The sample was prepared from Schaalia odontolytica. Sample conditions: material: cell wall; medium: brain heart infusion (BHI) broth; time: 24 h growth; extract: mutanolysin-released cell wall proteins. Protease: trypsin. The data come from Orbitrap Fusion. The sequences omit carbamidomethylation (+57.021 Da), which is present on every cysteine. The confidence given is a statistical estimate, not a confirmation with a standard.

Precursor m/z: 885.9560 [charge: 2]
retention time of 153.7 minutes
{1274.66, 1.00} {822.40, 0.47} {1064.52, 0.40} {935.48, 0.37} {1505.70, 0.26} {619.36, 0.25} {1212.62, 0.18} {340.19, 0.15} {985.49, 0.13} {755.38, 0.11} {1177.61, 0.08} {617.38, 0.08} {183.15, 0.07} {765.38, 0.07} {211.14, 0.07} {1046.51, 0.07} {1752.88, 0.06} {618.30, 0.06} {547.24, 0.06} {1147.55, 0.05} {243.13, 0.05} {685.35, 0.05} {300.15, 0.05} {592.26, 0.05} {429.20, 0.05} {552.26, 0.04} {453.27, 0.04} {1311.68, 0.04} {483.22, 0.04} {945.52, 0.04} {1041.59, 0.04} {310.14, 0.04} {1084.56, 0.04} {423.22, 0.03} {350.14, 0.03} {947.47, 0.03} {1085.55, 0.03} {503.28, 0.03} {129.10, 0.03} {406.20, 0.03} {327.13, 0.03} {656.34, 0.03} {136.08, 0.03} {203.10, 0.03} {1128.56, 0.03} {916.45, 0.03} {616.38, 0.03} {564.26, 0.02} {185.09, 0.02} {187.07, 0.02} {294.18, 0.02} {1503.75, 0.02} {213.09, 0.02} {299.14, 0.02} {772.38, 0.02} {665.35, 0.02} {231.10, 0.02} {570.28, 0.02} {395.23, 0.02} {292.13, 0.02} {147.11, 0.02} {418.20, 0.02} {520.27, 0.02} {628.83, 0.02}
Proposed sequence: no confident match